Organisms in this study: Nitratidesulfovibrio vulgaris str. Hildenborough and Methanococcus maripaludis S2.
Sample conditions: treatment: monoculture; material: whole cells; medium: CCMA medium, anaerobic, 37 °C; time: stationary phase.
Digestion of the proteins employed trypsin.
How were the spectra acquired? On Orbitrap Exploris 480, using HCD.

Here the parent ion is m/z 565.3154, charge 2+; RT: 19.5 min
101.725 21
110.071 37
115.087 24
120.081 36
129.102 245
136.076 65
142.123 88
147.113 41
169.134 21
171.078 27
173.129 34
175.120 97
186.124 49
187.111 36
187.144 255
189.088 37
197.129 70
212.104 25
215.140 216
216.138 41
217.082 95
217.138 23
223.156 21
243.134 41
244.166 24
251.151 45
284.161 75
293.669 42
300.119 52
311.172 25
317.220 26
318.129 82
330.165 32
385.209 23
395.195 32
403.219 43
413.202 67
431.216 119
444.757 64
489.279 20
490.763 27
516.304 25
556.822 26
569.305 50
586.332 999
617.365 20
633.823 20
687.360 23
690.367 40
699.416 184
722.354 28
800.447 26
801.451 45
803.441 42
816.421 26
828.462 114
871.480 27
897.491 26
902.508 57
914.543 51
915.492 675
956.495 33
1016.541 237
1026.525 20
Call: ITSEIPNVTR
Assignment confidence: very high, 99%
Chemical formula: C48H84N14O17; Theoretical neutral mass: 1128.6139 Da; Error: +2.1 ppm; Bond coverage: 7 of 9; Protein match: GMP synthase [glutamine-hydrolyzing] subunit B (guaAB, Q6LYU3); Residues: 285-294; Species: Methanococcus maripaludis; Observed mass: 1128.616 Da; Residues the ladder does not order: N7-T9
Ion assignments: [(175.120, "y(1)"), (489.279, "y(4)"), (586.332, "y(5)"), (293.669, "y(5) 2+"), (699.416, "y(6)"), (828.462, "y(7)"), (915.492, "y(8)"), (1016.541, "y(9)"), (215.140, "b(2)"), (431.216, "b(4)"), (569.305, "y(5)-NH3"), (197.129, "b(2)-H2O"), (284.161, "b(3)-H2O"), (413.202, "b(4)-H2O"), (187.144, "a(2)"), (403.219, "a(4)"), (171.078, "int(TS-H2O)"), (189.088, "int(TS)"), (212.104, "int(PN)"), (217.082, "int(SE)"), (243.134, "int(EI)"), (300.119, "int(TSE-H2O)"), (311.172, "int(PNV)"), (318.129, "int(TSE)"), (330.165, "int(SEI)")]